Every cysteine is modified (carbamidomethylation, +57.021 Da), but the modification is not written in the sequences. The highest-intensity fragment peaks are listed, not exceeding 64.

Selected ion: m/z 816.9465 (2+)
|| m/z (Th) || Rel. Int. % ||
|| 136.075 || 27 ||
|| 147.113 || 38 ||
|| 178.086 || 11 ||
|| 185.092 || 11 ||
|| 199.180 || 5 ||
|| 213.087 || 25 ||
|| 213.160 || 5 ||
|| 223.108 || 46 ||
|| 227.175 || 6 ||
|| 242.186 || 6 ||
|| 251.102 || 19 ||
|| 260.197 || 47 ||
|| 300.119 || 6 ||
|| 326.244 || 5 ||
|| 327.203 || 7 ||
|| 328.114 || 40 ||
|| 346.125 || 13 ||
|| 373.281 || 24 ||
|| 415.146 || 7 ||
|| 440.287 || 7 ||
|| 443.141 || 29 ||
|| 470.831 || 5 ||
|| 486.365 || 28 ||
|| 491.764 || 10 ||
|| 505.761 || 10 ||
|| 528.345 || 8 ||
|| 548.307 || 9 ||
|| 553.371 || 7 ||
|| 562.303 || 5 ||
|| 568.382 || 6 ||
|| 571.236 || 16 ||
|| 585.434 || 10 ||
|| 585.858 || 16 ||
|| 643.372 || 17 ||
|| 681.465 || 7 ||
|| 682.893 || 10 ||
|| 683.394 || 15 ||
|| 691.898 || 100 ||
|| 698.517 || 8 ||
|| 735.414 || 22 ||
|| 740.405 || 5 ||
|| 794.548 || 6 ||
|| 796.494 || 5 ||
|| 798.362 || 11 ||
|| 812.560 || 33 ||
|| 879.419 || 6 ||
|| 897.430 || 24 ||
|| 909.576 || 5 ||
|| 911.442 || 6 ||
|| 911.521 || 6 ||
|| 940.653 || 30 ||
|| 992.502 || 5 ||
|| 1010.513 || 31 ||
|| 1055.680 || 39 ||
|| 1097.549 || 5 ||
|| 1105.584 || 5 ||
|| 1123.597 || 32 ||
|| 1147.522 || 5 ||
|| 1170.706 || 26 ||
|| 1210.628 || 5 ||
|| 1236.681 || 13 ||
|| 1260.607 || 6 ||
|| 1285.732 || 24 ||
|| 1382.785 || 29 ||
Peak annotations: 147.11 y1 +K | 260.20 y2 +L | 373.28 y3 +L | 486.37 y4 +L | 585.43 y5 +V | 698.52 y6 +L | 812.56 y7 +N | 940.65 y8 +K | 470.83 y8^2 | 1055.68 y9 +N[Deamidated] | 528.35 y9^2 | 1170.71 y10 +D | 585.86 y10^2 | 1285.73 y11 +D | 643.37 y11^2 | 1382.79 y12 +P | 691.90 y12^2 | 735.41 y13^2 +S | 251.10 b2 +YS | 1147.52 b10 | 1260.61 b11 +L | 242.19 y2-18 | 682.89 y12-18^2 | 223.11 a2 | 185.09 int. SP | 199.18 int. LL-28 | 213.09 int. PD | 213.16 int. LV | 227.18 int. LL | 300.12 int. SPD | 326.24 int. LVL | 327.20 int. NLV | 328.11 int. PDD | 415.15 int. SPDD | 440.29 int. NLVL | 443.14 int. PDDN[Deamidated] | 571.24 int. PDDN[Deamidated]K | 136.08 imm(Y) | 683.39 y12-18^2 iso1
Sequences that fit: {"YSPDDN[Deamidated]KNLVLLLK": "99%"}
Modified residues: deamidation on N6
Molecular formula: C74H121N17O24
Monoisotopic mass: 1631.8770 Da
Error: +0.9 ppm
Matched intensity: 77%
Bond coverage: 13 of 13
Residues whose order the peaks leave open: none

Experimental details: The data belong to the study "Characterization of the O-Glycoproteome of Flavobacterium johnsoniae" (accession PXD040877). This sample is of Flavobacterium johnsoniae UW101 origin. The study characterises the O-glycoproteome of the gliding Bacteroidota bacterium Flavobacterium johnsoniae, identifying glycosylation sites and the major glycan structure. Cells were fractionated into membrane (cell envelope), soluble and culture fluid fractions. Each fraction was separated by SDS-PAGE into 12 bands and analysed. Conditions of this sample: strain: UW101; extract: SDS-PAGE gel bands, trypsin digest. The digesting enzyme was trypsin. These spectra were measured on Orbitrap Fusion Lumos.